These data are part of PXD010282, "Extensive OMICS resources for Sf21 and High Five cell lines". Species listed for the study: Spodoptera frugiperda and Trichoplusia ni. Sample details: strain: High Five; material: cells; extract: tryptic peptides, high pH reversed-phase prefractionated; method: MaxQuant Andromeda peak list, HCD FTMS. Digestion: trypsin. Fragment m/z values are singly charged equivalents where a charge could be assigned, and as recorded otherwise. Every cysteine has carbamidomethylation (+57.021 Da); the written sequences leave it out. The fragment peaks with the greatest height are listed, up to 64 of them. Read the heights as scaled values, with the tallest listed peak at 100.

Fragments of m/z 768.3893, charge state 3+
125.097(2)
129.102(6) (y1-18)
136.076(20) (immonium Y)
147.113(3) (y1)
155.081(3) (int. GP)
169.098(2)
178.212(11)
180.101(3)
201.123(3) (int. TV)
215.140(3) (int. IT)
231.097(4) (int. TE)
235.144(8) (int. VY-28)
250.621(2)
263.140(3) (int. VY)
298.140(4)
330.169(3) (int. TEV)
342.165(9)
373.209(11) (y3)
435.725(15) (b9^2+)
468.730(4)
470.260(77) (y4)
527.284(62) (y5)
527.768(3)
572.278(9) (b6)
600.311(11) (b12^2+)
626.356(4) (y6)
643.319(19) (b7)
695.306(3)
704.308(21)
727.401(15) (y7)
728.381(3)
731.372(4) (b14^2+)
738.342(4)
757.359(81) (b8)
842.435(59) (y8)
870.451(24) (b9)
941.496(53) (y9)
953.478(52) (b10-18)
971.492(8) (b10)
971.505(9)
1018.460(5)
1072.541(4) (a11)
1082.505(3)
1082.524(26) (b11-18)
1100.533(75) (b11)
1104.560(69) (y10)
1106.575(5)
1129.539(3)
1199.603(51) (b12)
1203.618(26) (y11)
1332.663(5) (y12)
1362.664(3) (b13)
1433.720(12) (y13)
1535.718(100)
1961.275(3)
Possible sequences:
1. RAAESGANITEVYVDTVGPPEK [99%]
Mods: none
Elemental formula: C99H159N27O36
Precursor mass error: +0.9 ppm
Backbone bonds with an ion: 15 of 21
Protein: Ribonuclease (LOC113497958, A0A7E5VZ87)
Species: Trichoplusia ni
Precursor neutral mass: 2302.146 Da